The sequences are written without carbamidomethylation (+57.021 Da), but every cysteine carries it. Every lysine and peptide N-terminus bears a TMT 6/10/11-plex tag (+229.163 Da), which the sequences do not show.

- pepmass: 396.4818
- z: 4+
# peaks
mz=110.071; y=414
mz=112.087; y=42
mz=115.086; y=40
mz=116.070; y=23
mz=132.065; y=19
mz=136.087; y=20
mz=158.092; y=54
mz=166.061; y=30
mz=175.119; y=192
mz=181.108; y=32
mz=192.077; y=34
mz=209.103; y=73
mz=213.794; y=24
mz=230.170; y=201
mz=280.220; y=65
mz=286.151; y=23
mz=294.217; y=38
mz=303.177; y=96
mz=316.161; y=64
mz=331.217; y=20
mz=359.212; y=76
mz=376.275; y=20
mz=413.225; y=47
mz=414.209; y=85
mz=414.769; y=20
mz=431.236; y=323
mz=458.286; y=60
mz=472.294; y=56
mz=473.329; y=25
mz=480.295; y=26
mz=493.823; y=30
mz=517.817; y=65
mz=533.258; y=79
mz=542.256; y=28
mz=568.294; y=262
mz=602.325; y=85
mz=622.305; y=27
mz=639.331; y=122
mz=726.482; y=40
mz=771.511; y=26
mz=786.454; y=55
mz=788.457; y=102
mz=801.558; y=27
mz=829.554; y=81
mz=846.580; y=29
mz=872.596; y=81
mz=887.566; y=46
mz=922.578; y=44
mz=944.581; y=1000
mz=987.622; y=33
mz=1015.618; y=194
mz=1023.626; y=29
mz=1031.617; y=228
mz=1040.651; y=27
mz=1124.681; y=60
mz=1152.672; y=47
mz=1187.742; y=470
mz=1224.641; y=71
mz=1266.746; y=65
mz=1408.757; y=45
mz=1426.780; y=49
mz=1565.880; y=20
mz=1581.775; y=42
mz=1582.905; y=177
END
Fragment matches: 110.071: immonium H; 112.087: immonium R-17; 158.092: y1-17; 175.119: y1; 181.108: AH-28 internal; 209.103: AH internal; 230.170: cleaved tag; 286.151: y2-17; 303.177: y2; 331.217: a1; 359.212: b1; 413.225: y3-18; 414.209: y3-17; 431.236: y3; 472.294: b2; 568.294: y4; 622.305: y5-17; 639.331: y5; 801.558: a3; 829.554: b3; 944.581: b4; 987.622: a5; 1015.618: b5; 1124.681: a6; 1152.672: b6; 1582.905: precursor
Peptide call: ELKDAHQQR
Reliability: 0.99
Modifications: only the fixed ones
Calculated mass: 1581.8993 Da
Taxon: Homo sapiens
Measured neutral mass: 1581.898 Da

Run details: Source species: Homo sapiens. Conditions of this sample: material: esophageal biopsy; multiplexed: Barrett's esophagus, paired adjacent normal and non-Barrett's control biopsies. Proteins were cut into peptides with trypsin. The experiment used Q Exactive HF-X as its mass spectrometer. Multiply charged fragments may be listed at their singly charged m/z, since the data were charge-deconvoluted.